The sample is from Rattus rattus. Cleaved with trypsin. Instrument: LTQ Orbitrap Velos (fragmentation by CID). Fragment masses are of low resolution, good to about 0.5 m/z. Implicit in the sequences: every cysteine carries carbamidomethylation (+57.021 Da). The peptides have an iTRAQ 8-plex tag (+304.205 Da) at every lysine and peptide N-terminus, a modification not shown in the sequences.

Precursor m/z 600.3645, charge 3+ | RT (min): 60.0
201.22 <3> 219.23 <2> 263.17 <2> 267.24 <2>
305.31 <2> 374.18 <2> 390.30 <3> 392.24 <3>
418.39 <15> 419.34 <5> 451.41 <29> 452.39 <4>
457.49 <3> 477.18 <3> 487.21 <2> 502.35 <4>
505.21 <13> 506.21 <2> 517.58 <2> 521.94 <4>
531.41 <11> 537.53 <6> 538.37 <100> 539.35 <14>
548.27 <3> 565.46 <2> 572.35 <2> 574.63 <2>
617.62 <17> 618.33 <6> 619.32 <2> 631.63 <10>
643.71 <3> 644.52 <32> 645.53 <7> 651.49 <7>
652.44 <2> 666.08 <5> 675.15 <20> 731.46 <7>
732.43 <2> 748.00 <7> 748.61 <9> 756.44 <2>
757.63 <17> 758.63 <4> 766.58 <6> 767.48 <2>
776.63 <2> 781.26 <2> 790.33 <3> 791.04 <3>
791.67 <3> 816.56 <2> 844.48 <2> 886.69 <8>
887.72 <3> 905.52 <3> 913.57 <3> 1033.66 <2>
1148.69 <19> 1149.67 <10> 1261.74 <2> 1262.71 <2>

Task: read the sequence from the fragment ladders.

Converting the precursor at m/z 600.3645 (3+) to neutral mass gives 1798.072 Da.

Series: y; read from: C-terminus; start: water plus a proton (19.018):
y1 451.41: +432.39 = K(+304.21)
y2 538.37: +86.96 = S
y3 651.49: +113.12 = L/I
y4 766.58: +115.09 = D
y5 913.57: +146.99 = tentatively F, or M(+15.99)
Remaining mass between the last y ion and MH+: 885.51 = a gap that this step does not resolve

b ions read from the N-terminal end; the starting point is a proton (1.007):
b1 418.39: +417.38 = L/I with the terminal +304.21
b2 531.41: +113.02 = L/I
b3 644.52: +113.11 = L/I
b4 757.63: +113.11 = L/I
b5 886.69: +129.06 = E
b6 1033.66: +146.97 = tentatively F, or M(+15.99)
b7 1148.69: +115.03 = D
b8 1261.74: +113.05 = L/I
Last b -> MH+ - H2O (whole peptide): 519.33 = tentatively K(+304.21) + S, order unknown

Combined: LLLLE{146.97}DLSK. These steps give only the mass of each gap. Mass does not tell L from I, so L stands for either.

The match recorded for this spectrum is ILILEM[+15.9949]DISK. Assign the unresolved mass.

146.97 = M[+15.9949] (calculated 147.035)
The whole peptide comes to 1798.074 Da, against 1798.072 measured.

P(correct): 99%
Explained peaks: {"a1": 390.30, "b1": 418.39, "b1+i": 419.34, "y1": 451.41, "y1+i": 452.39, "y5^2": 457.49, "y6^2": 521.94, "b2": 531.41, "y2": 538.37, "y2+i": 539.35, "b8^2": 631.63, "b3": 644.52, "b3+i": 645.53, "y3": 651.49, "y3+i": 652.44, "b9-H2O^2": 666.08, "b9^2": 675.15, "y4-H2O": 748.61, "b4": 757.63, "b4+i": 758.63, "y4": 766.58, "y4+i": 767.48, "b5": 886.69, "b5+i": 887.72, "y5": 913.57, "b6": 1033.66, "b7": 1148.69, "b7+i": 1149.67, "b8": 1261.74, "b8+i": 1262.71}